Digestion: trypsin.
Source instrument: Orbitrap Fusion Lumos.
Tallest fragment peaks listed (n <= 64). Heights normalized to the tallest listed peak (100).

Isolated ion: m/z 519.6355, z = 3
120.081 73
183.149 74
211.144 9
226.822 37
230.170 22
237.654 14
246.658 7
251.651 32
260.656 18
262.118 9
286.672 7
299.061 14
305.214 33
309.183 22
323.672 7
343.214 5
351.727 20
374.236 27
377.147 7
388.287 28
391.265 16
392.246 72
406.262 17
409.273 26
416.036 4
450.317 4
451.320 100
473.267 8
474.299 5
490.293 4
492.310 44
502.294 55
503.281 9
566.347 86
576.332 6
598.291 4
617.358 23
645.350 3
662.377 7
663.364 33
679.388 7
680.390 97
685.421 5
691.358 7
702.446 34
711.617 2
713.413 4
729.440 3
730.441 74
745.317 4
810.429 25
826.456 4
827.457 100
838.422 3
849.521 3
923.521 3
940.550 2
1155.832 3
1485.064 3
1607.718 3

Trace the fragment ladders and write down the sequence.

The precursor at m/z 519.6355, charge 3+, has a neutral mass of 1555.885 Da.

From the C-terminus, the y series, with water plus one proton (19.018) as its origin:
y1 451.320: +432.302 = K(+304.21)
y2 566.347: +115.027 = D
y3 680.390: +114.043 = N
y4 827.457: +147.067 = F
y5 940.550: +113.093 = L/I
Taking the last y ion from MH+ leaves 616.34 = residues left unassigned

Series: b; read from: N-terminus; start: a proton (1.007):
b1 392.246: +391.239 = S with the terminal +304.21
b3 617.358: +225.112 = a gap that may be P + Q (this step gives no order)
b4 730.441: +113.083 = L/I

These steps get as far as [TMTpro]-S(225.112 Da)LFNDK[TMTpro], leaving the gaps open. Leu and Ile weigh the same, so both are written L.

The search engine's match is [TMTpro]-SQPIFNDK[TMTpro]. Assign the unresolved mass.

QP accounts for the 225.112 gap (calc. 225.111).
Its calculated mass is 1555.886 Da, and the precursor gives 1555.885.

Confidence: secure
Interpreted peaks: 451.32 is y1, 566.35 is y2, 680.39 is y3, 827.46 is y4, 940.55 is y5, 392.25 is b1, 617.36 is b3, 730.44 is b4, 662.38 is y3-H2O, 663.36 is y3-NH3, 810.43 is y4-NH3, 923.52 is y5-NH3, 502.29 is b2-H2O, 503.28 is b2-NH3, 713.41 is b4-NH3, 492.31 is a2, 702.45 is a4, 183.15 is internal PI-CO, 211.14 is internal PI, 262.12 is internal FN, 377.15 is internal FND, 120.08 is F immonium, 305.21 is cleaved tag